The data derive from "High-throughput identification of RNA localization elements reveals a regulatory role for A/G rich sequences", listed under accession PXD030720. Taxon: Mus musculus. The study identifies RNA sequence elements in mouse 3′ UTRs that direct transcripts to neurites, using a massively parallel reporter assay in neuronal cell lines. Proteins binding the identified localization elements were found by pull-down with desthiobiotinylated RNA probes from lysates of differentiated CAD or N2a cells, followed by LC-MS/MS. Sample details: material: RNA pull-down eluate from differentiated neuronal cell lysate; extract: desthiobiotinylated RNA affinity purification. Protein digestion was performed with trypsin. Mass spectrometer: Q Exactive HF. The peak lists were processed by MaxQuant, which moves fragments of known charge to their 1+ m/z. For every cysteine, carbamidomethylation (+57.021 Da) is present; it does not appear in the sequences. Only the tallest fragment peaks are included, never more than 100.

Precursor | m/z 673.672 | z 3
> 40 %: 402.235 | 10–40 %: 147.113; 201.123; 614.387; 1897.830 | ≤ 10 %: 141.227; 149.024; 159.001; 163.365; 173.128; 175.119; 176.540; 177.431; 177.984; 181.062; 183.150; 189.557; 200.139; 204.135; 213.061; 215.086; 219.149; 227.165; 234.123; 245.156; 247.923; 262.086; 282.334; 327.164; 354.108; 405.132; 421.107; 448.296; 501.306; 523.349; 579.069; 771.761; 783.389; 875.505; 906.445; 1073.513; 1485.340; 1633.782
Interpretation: NM[Oxidation]GPPGGLQEFNFIVPTGK, 75% or NMGPP[Oxidation]GGLQEFNFIVPTGK, 15%
Protein match: Far upstream element-binding protein 1 (Fubp1, Q91WJ8); Taxon: Mus musculus
Peak labels (first sequence): 147.113 y1 | 204.135 y2 | 402.235 y4 | 501.306 y5 | 614.387 y6 | 875.505 y8 | 262.086 b2